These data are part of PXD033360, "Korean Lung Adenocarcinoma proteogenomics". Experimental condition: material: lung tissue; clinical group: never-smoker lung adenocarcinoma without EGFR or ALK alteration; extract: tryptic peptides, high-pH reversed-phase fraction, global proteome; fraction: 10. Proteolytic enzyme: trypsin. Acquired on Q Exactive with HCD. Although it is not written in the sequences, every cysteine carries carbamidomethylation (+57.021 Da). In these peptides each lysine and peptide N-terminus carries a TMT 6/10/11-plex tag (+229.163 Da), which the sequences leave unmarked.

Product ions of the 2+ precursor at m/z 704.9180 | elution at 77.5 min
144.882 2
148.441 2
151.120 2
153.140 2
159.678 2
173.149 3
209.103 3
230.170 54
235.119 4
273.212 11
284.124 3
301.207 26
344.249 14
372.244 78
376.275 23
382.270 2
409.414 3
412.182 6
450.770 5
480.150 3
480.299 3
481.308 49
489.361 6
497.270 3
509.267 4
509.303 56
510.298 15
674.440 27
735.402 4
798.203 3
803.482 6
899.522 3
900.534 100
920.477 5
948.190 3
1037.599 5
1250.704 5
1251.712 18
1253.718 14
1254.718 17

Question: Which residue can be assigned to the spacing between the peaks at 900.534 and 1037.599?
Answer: With a residue mass of 137.059, histidine (H) matches the gap of 137.065.

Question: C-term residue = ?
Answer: K, lysine.

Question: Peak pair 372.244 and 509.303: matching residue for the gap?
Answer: The gap equals 137.059 and corresponds to histidine (H), which has a residue mass of 137.059.

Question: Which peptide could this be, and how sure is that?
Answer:
- AAHPEGQLK, probability 0.99

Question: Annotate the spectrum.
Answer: internal AH = 209.103, whole tag = 230.170, internal HP = 235.119, a1 = 273.212, internal PEG = 284.124, b1 = 301.207, a2 = 344.249, b2 = 372.244, y1 = 376.275, internal PEGQ = 412.182, y6++ = 450.770, a3 = 481.308, y2 = 489.361, b3 = 509.303, y7-H2O++ = 510.298, y4 = 674.440, b5 = 735.402, y5 = 803.482, y6 = 900.534, b7 = 920.477, y7 = 1037.599

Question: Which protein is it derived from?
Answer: Nucleobindin-1 (NUCB1, Q02818), residues 413 to 421.

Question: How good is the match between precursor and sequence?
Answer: The calculated value is m/z 704.9193, and the resulting error is -1.8 ppm.

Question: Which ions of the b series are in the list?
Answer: b1, b2, b3, b5 and b7.

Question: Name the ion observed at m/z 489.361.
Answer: m/z 489.361 is due to y2, that is, the last 2 residues (LK), charge 1+.